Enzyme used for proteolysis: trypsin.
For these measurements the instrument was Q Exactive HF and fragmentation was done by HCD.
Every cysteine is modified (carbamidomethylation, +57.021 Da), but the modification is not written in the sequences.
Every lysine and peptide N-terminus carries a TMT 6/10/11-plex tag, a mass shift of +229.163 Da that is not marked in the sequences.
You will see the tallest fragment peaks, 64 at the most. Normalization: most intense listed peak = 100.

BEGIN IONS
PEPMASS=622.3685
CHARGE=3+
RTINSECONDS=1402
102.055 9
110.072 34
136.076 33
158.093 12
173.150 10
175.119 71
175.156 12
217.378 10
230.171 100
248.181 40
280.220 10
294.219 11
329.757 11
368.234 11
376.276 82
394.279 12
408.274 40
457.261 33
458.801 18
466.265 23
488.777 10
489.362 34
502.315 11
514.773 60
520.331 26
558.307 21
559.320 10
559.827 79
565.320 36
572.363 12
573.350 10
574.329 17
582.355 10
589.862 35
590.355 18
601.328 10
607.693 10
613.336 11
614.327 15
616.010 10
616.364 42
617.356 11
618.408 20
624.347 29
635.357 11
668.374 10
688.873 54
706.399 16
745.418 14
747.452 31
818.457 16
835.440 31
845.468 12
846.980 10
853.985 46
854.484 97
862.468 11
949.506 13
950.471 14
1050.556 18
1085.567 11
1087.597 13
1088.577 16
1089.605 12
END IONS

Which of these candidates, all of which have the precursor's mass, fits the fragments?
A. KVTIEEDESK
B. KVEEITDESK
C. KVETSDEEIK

Final answer: C, KVETSDEEIK. Matched b and y ion counts: 4 for A, 5 for B and 15 for C.

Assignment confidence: 0.99
Ion assignments: 230.171 = tag ion, 376.276 = y1, 559.827 = b6 2+, 688.873 = b8 2+, 616.364 = parent-H2O 3+, 408.274 = b3 2+, 489.362 = y2, 747.452 = y4, 624.347 = b7 2+, 618.408 = y3, 458.801 = b4 2+, 1050.556 = y7, 745.418 = b9 2+, 949.506 = y6, 502.315 = b5 2+, 294.219 = b1 2+, 862.468 = y5, 102.055 = imm. E